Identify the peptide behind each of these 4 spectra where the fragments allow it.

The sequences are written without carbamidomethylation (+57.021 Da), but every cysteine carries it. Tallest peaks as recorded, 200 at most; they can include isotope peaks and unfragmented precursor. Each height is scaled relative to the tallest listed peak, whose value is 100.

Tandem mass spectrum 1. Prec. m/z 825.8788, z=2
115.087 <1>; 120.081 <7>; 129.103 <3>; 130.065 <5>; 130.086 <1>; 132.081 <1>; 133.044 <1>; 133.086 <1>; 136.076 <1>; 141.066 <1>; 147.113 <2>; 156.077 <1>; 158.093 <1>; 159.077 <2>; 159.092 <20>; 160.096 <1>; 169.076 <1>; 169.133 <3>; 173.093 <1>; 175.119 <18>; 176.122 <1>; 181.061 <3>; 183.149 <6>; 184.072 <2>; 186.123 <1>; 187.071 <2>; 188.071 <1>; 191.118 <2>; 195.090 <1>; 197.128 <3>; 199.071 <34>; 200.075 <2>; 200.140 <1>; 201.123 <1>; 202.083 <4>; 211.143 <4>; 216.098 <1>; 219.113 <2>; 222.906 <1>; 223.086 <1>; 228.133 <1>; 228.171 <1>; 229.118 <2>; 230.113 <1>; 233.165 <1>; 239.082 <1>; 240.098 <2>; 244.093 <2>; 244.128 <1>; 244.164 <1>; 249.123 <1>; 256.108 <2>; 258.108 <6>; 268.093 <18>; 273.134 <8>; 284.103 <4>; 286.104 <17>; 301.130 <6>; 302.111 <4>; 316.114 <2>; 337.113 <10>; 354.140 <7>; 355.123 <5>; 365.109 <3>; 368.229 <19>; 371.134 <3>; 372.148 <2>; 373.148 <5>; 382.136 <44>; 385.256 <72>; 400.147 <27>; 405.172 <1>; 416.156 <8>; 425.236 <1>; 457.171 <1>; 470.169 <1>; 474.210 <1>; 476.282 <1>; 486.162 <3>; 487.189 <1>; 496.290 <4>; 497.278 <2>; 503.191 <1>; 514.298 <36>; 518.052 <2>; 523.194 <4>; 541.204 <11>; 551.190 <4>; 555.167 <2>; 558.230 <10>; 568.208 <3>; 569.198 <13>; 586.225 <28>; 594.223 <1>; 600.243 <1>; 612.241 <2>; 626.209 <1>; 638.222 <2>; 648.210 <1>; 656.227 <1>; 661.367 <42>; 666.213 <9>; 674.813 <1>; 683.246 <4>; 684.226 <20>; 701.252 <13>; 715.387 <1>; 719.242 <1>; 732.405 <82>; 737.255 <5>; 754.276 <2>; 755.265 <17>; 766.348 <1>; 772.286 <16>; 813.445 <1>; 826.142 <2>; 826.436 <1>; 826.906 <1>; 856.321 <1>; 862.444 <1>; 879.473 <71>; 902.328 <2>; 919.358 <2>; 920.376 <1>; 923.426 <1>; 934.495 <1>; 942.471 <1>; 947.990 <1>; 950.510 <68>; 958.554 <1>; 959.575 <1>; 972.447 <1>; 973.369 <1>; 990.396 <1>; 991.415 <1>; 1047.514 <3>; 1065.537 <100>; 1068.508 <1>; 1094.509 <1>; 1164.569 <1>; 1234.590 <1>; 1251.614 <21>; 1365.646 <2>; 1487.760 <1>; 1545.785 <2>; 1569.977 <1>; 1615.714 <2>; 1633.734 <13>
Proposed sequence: TN(-17.03)SNWDAFAFEPIR
Chance of being right: 75%
Fragment matches:
| m/z | ion |
|---|---|
| 120.081 | imm F |
| 158.093 | y1-NH3 |
| 159.077 | internal DA-CO |
| 159.092 | imm W |
| 160.096 | imm W 13C |
| 175.119 | y1 |
| 176.122 | y1 13C |
| 181.061 | b2-H2O |
| 183.149 | internal PI-CO |
| 184.072 | internal SN-H2O |
| 187.071 | internal DA |
| 191.118 | internal AF-CO |
| 199.071 | b2 |
| 200.075 | b2 13C |
| 202.083 | internal SN |
| 211.143 | internal PI |
| 219.113 | internal AF |
| 258.108 | a3 |
| 268.093 | b3-H2O |
| 273.134 | internal NW-CO |
| 286.104 | b3 |
| 301.130 | internal NW |
| 368.229 | y3-NH3 |
| 372.148 | a4 |
| 373.148 | internal WDA |
| 382.136 | b4-H2O |
| 385.256 | y3 |
| 400.147 | b4 |
| 416.156 | internal NWD |
| 496.290 | y4-H2O |
| 503.191 | internal SNWD |
| 514.298 | y4 |
| 558.230 | a5 |
| 569.198 | b5-NH3 |
| 586.225 | b5 |
| 661.367 | y5 |
| 674.813 | y11-NH3++ |
| 683.246 | b6-H2O |
| 684.226 | b6-NH3 |
| 701.252 | b6 |
| 732.405 | y6 |
| 754.276 | b7-H2O |
| 755.265 | b7-NH3 |
| 766.348 | y13-H2O++ |
| 772.286 | b7 |
| 862.444 | y7-NH3 |
| 879.473 | y7 |
| 902.328 | b8-NH3 |
| 919.358 | b8 |
| 950.510 | y8 |
| 973.369 | b9-NH3 |
| 990.396 | b9 |
| 1065.537 | y9 |
| 1234.590 | y10-NH3 |
| 1251.614 | y10 |

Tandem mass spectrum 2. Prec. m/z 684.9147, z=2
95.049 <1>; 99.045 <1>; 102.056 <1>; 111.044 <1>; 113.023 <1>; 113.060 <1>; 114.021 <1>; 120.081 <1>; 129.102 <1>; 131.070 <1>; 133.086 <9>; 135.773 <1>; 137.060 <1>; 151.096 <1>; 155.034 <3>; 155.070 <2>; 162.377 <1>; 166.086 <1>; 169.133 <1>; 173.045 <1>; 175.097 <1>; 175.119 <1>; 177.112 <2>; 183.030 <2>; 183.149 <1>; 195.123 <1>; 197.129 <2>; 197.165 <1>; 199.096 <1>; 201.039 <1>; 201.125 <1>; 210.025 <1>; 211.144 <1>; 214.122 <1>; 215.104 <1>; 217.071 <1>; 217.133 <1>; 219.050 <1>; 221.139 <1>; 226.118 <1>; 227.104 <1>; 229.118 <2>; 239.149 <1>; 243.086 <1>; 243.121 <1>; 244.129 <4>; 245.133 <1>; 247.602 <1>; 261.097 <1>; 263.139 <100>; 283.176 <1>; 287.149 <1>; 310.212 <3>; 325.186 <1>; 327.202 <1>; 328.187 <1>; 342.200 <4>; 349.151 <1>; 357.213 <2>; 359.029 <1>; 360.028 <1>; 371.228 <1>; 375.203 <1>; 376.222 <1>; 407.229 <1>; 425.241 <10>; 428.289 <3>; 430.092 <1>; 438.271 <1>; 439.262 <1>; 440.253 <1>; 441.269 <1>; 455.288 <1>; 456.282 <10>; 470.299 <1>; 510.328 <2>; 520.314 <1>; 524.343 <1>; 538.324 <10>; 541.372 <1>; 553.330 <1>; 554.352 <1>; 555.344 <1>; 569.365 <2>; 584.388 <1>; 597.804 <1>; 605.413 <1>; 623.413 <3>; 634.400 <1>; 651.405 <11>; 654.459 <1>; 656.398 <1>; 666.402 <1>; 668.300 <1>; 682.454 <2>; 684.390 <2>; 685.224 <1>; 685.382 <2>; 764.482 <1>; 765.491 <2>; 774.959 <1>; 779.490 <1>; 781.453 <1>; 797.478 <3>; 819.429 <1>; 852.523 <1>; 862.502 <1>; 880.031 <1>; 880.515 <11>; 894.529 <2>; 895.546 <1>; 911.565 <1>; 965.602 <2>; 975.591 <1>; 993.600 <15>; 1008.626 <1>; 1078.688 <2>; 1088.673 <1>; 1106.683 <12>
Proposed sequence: KDVIPVIDLLPF
Chance of being right: 90%
Mods: none | Formula: C67H109N13O17 | Source protein: Large ribosomal subunit protein uL15 (BJF96_g8253, A0A2J8FAG5) | Specificity: one end was not made by the enzyme | Order taken from the database: K1-D2, V3-I4, V6-I7
Fragment matches:
| m/z | ion |
|---|---|
| 120.081 | imm F |
| 166.086 | y1 |
| 169.133 | internal PV-CO |
| 183.149 | internal IP-CO |
| 197.129 | internal PV |
| 201.125 | internal ID-CO |
| 211.144 | internal IP |
| 215.104 | internal DV |
| 226.118 | b2-H2O |
| 227.104 | b2-NH3 |
| 229.118 | internal ID |
| 244.129 | b2 |
| 245.133 | b2 13C |
| 263.139 | y2 |
| 310.212 | internal VIP |
| 325.186 | b3-H2O |
| 328.187 | internal DVI |
| 342.200 | internal IDL |
| 376.222 | y3 |
| 425.241 | internal DVIP |
| 428.289 | a4 |
| 438.271 | b4-H2O |
| 441.269 | internal VIDL |
| 455.288 | internal IDLL |
| 456.282 | b4 |
| 538.324 | internal PVIDL |
| 553.330 | b5 |
| 651.405 | internal PVIDLL |
| 765.491 | b7 |
| 852.523 | a8 |
| 862.502 | b8-H2O |
| 880.515 | b8 |
| 965.602 | a9 |
| 975.591 | b9-H2O |
| 993.600 | b9 |
| 1078.688 | a10 |
| 1088.673 | b10-H2O |
| 1106.683 | b10 |

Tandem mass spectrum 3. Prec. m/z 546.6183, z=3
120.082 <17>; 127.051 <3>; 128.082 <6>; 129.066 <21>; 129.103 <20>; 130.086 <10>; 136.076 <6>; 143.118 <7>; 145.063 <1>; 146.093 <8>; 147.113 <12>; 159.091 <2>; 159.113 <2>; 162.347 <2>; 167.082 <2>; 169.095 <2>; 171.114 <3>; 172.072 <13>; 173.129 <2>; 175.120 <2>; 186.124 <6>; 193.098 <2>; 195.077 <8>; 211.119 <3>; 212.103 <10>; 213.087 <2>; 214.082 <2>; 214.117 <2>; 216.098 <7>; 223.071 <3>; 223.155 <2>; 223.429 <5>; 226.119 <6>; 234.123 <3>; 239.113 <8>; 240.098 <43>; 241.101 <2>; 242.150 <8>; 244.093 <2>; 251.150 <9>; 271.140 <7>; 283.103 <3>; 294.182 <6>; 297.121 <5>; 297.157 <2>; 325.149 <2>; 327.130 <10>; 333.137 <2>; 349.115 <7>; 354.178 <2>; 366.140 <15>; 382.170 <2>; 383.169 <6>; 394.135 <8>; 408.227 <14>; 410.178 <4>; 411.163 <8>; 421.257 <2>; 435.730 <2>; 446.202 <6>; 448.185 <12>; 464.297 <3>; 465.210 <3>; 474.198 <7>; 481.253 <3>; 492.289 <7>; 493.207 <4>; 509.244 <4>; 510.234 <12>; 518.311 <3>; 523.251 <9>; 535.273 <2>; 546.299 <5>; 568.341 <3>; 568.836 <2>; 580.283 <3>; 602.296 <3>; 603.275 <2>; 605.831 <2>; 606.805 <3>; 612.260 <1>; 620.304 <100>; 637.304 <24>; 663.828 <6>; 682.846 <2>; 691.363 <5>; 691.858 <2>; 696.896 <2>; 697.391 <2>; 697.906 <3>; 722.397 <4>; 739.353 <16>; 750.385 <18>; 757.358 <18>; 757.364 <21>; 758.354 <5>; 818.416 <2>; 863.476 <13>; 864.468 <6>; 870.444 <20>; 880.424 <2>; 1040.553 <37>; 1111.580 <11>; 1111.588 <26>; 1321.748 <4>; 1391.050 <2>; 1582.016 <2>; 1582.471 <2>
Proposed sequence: QQGNVAGILHPDNFK
Chance of being right: 99%
Mods: none | Formula: C72H112N22O22 | Specificity: one end was not made by the enzyme | Order taken from the database: G3-N4, G7-I8
Fragment matches:
| m/z | ion |
|---|---|
| 120.082 | imm F |
| 129.066 | internal AG |
| 129.103 | y1-H2O |
| 130.086 | y1-NH3 |
| 143.118 | internal VA-CO |
| 147.113 | y1 |
| 171.114 | internal VA |
| 172.072 | internal GN |
| 186.124 | internal NV-CO |
| 213.087 | internal PD |
| 214.117 | internal NV |
| 223.155 | internal LH-CO |
| 239.113 | b2-H2O |
| 240.098 | b2-NH3 |
| 241.101 | b2-NH3 13C |
| 242.150 | internal AGI |
| 251.150 | internal LH |
| 271.140 | internal GNV |
| 294.182 | y2 |
| 297.121 | b3-NH3 |
| 327.130 | internal PDN |
| 408.227 | y3 |
| 410.178 | b4-H2O |
| 411.163 | b4-NH3 |
| 421.257 | internal GILH |
| 435.730 | y7++ |
| 474.198 | internal PDNF |
| 509.244 | b5-H2O |
| 510.234 | b5-NH3 |
| 523.251 | y4 |
| 580.283 | b6-H2O |
| 602.296 | y5-H2O |
| 603.275 | y5-NH3 |
| 605.831 | y11++ |
| 606.805 | b12-H2O++ |
| 620.304 | y5 |
| 637.304 | b7-H2O |
| 663.828 | b13-H2O++ |
| 682.846 | y13-NH3++ |
| 691.363 | y13++ |
| 739.353 | y6-H2O |
| 750.385 | b8-H2O |
| 757.364 | y6 |
| 863.476 | b9-H2O |
| 864.468 | b9-NH3 |
| 870.444 | y7 |
| 1040.553 | y9 |
| 1111.588 | y10 |

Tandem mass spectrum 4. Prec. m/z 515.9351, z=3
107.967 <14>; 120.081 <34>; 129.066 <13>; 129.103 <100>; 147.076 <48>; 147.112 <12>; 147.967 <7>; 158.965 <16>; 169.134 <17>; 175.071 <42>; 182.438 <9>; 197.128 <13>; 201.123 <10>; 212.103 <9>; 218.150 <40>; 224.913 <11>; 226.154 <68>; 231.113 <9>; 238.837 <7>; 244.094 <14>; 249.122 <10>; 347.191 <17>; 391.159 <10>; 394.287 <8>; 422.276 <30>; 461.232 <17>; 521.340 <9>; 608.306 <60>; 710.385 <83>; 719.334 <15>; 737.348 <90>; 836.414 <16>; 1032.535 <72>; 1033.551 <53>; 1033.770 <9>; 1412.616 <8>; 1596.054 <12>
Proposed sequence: SSNPKPVVEFNEAK
Chance of being right: 99%
Mods: none | Formula: C68H108N18O23 | Source protein: 5-methyltetrahydropteroyltriglutamate--homocysteine S-methyltransferase (BJF96_g7492, A0A2J8FR33) | Specificity: one end was not made by the enzyme | Order taken from the database: N3-K5, P6-V7
Fragment matches:
| m/z | ion |
|---|---|
| 120.081 | imm F |
| 129.103 | y1-H2O |
| 147.076 | a2 |
| 147.112 | y1 |
| 169.134 | internal PV-CO |
| 175.071 | b2 |
| 197.128 | internal PV |
| 201.123 | y2-NH3 |
| 212.103 | internal NP |
| 218.150 | y2 |
| 226.154 | internal PK |
| 244.094 | internal NE |
| 249.122 | b5-NH3++ |
| 347.191 | y3 |
| 391.159 | internal EFN |
| 422.276 | internal PKPV |
| 461.232 | y4 |
| 521.340 | internal PKPVV |
| 608.306 | y5 |
| 710.385 | b7 |
| 719.334 | y6-H2O |
| 737.348 | y6 |
| 836.414 | y7 |
| 1032.535 | y9 |

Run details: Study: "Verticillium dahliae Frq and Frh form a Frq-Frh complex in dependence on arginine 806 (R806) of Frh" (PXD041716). Taxonomy: Verticillium dahliae JR2. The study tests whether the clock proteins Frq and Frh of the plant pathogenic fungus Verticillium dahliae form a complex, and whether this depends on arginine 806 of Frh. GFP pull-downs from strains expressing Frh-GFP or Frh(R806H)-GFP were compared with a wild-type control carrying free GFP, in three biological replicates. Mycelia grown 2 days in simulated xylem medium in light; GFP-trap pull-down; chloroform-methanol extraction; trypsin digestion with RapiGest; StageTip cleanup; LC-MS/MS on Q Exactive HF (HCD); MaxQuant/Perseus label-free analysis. Protease: trypsin. Note that the instrument was Q Exactive HF. Peaks come from MaxQuant's processed lists, in which most multiply charged fragments are given as 1+.